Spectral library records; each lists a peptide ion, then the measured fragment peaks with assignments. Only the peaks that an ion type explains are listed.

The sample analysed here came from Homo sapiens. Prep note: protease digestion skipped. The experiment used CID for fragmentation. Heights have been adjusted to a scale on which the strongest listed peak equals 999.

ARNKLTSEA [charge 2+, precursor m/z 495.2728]
201.09/372 <y2-H2O>
211.12/137 <b2-NH3>
228.14/133 <b2>
342.71/185 <b6^2>
377.22/161 <b7-H2O^2>
386.23/203 <b7^2>
407.18/193 <y4>
441.74/744 <b8-H2O^2>
450.75/999 <b8^2>
459.75/970 <y8^2>
470.28/471 <b4>
565.36/515 <b5-H2O>
583.37/622 <b5>
666.41/566 <b6-H2O>
684.41/370 <b6>
753.44/190 <b7-H2O>
762.40/130 <y7>
771.45/163 <b7>
Certainty: firm, 99%

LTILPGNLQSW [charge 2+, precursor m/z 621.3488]
292.13/23 <y2>
310.21/139 <b3-H2O>
328.22/67 <b3>
413.31/122 <a4>
423.29/26 <b4-H2O>
441.31/369 <b4>
533.27/40 <y4>
709.42/25 <b7>
783.38/15 <y7-H2O>
784.36/55 <y7-NH3>
801.39/999 <y7>
822.51/13 <b8>
914.47/74 <y8>
950.57/34 <b9>
1037.60/28 <b10>
Certainty: firm, 99%

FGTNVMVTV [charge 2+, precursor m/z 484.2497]
201.12/44 <y2-H2O>
219.13/150 <y2>
300.19/16 <y3-H2O>
318.20/180 <y3>
431.23/33 <y4-H2O>
449.24/904 <y4>
501.24/33 <b5-H2O>
502.23/77 <b5-NH3>
519.26/999 <b5>
548.31/16 <y5>
650.30/263 <b6>
731.36/15 <b7-H2O>
732.34/16 <b7-NH3>
749.37/241 <b7>
832.40/14 <b8-H2O>
850.41/86 <b8>
Certainty: firm, 99%

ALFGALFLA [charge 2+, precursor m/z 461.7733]
157.13/23 <a2>
185.13/25 <b2>
203.14/146 <y2>
233.16/82 <internal-LF-CO>
261.16/246 <internal-LF>
332.20/40 <b3>
350.21/626 <y3>
374.24/144 <internal-LFL>
389.22/27 <b4>
442.25/19 <b5-H2O>
534.33/12 <y5>
545.35/11 <a6>
573.34/999 <b6>
591.35/68 <y6>
720.41/369 <b7>
738.42/95 <y7>
833.49/458 <b8>
Certainty: firm, 99%

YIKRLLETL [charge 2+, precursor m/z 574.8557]
233.15/233 <y2>
249.16/899 <a2>
427.78/181 <y7-H2O^2>
436.78/225 <y7^2>
493.32/296 <y8^2>
509.31/620 <b8^2>
744.46/206 <y6>
787.52/971 <b6>
872.55/999 <y7>
916.56/933 <b7>
Certainty: firm, 99%

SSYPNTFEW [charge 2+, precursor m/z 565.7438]
205.10/288 <y1>
316.13/264 <y2-H2O>
320.12/355 <b3-H2O>
334.14/244 <y2>
338.13/108 <b3>
481.21/528 <y3>
582.25/127 <y4>
650.28/524 <b6>
696.30/120 <y5>
793.35/625 <y6>
797.35/303 <b7>
908.37/259 <b8-H2O>
926.39/999 <b8>
Certainty: firm, 99%